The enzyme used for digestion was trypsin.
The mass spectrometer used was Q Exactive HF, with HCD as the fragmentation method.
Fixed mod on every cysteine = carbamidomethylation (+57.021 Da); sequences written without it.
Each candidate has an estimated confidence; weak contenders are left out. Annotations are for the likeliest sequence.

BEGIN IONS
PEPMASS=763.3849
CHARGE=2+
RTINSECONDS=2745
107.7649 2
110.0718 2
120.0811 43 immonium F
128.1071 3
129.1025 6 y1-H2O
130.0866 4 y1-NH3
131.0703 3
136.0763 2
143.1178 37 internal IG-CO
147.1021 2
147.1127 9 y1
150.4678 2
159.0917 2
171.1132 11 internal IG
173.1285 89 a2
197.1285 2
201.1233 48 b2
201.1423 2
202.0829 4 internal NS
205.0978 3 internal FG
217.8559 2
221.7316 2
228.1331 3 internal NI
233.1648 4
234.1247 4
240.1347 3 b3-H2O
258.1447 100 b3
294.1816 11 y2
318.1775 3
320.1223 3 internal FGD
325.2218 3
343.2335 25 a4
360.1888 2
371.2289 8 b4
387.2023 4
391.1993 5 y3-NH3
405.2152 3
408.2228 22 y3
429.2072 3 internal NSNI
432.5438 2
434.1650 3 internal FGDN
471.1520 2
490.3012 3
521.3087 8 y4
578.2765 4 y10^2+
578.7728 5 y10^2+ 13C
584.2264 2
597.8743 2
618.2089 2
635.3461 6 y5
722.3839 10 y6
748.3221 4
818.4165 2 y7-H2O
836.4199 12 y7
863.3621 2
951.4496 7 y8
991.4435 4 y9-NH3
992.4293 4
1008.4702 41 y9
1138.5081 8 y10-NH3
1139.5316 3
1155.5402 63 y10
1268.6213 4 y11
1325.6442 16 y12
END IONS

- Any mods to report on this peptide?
  No, none.

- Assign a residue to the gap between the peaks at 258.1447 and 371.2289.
  With a residue mass of 113.0841, leucine or isoleucine (L/I) matches the gap of 113.0842.

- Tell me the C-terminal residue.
  K, that is, lysine.

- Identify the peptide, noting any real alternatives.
  #1 SIGIFGDNSNINFK - secure

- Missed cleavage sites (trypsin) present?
  Missed sites: 0.

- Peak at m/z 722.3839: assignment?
  The peak at m/z 722.3839 is y6: the last 6 residues (SNINFK), charge 1+.

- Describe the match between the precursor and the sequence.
  From the calculated m/z, 763.3859, an error of -1.3 ppm follows.

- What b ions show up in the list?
  b2, b3 and b4.